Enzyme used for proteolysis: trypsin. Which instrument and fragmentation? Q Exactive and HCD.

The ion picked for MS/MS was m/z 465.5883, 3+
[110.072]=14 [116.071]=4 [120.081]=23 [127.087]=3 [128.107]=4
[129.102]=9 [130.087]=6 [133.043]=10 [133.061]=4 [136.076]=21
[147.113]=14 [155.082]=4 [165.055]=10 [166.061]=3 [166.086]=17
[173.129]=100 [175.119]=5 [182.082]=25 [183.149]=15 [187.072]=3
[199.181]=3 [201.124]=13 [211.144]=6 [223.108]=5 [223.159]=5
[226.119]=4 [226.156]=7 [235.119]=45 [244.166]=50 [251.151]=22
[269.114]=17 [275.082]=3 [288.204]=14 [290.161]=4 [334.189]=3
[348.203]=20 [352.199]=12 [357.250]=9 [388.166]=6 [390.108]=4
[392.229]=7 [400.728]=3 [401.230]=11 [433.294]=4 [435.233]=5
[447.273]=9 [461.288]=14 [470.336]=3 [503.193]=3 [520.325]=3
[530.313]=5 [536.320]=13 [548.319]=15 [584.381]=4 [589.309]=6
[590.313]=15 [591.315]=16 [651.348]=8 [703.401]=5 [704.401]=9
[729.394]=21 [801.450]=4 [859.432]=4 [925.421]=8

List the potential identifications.
  HLTLADC[Carbamidomethyl]NLLPK | 99%

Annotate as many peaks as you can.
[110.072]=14[imm H] [116.071]=4[unknown] [120.081]=23[unknown] [127.087]=3[unknown] [128.107]=4[unknown]
[129.102]=9[y1-H2O] [130.087]=6[y1-NH3] [133.043]=10[imm C(cam)] [133.061]=4[unknown] [136.076]=21[unknown]
[147.113]=14[y1] [155.082]=4[unknown] [165.055]=10[unknown] [166.061]=3[unknown] [166.086]=17[unknown]
[173.129]=100[unknown] [175.119]=5[unknown] [182.082]=25[unknown] [183.149]=15[unknown] [187.072]=3[unknown]
[199.181]=3[unknown] [201.124]=13[unknown] [211.144]=6[unknown] [223.108]=5[unknown] [223.159]=5[a2]
[226.119]=4[unknown] [226.156]=7[y2-H2O] [235.119]=45[unknown] [244.166]=50[y2] [251.151]=22[b2]
[269.114]=17[unknown] [275.082]=3[unknown] [288.204]=14[unknown] [290.161]=4[unknown] [334.189]=3[b3-H2O]
[348.203]=20[unknown] [352.199]=12[b3] [357.250]=9[y3] [388.166]=6[int. C[Carbamidomethyl]NL] [390.108]=4[int. DC[Carbamidomethyl]N]
[392.229]=7[unknown] [400.728]=3[unknown] [401.230]=11[unknown] [433.294]=4[unknown] [435.233]=5[unknown]
[447.273]=9[b4-H2O] [461.288]=14[unknown] [470.336]=3[y4] [503.193]=3[int. DC[Carbamidomethyl]NL] [520.325]=3[unknown]
[530.313]=5[unknown] [536.320]=13[b5] [548.319]=15[unknown] [584.381]=4[y5] [589.309]=6[unknown]
[590.313]=15[unknown] [591.315]=16[unknown] [651.348]=8[b6] [703.401]=5[unknown] [704.401]=9[unknown]
[729.394]=21[unknown] [801.450]=4[unknown] [859.432]=4[y7] [925.421]=8[b8]